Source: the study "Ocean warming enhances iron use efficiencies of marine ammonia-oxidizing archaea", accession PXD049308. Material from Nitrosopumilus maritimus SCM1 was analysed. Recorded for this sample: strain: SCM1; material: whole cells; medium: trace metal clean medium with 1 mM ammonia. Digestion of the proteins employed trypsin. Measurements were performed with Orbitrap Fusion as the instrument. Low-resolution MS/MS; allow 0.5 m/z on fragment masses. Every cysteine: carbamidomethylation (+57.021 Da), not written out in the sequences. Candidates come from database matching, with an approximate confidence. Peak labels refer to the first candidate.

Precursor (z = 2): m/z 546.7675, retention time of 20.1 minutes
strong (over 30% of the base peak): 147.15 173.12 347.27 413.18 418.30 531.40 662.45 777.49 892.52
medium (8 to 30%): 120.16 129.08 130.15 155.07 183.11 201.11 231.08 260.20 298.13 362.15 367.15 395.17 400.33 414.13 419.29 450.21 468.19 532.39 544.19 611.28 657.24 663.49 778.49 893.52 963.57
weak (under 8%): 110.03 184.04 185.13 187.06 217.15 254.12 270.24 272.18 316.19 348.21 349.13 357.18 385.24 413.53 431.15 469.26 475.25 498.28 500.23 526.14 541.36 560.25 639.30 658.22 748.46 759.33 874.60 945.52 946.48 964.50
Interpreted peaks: y_1 +K at 147.15 | y_2 +I at 260.20 | y_3 +S at 347.27 | y_4 +A at 418.30 | y_5 +I at 531.40 | y_6 +M at 662.45 | y_7 +D at 777.49 | y_8 +D at 892.52 | y_9 +A at 963.57 | b_2 +EA at 201.11 | b_3 +D at 316.19 | b_4 +D at 431.15 | y_1-18 at 129.08 | y_4-18 at 400.33 | y_8-18 at 874.60 | y_9-18 at 945.52 | b_2-18 at 183.11 | b_3-18 at 298.13 | b_4-18 at 413.18 | b_5-18 at 544.19 | b_6-18 at 657.24 | a_2 at 173.12 | y_4 13C at 419.29 | y_5 13C at 532.39 | b_6-18 13C at 658.22 | y_6 13C at 663.49 | y_7 13C at 778.49 | y_8 13C at 893.52 | y_9 13C at 964.50
Likeliest peptide: EADDMIASIK
Conf.: 99%
Modified residues: none; Formula: C45H77N11O18S; Mass error: +3.3 ppm; Share of listed intensity explained: 74%; Cleavages seen: 9 of 9; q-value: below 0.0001; From protein: 4-hydroxybutyrate--CoA ligase [ADP-forming] (Nmar_0206, A9A1Y1); Position in protein: 627-636; Measured neutral mass: 1091.520 Da; Order taken from the database: none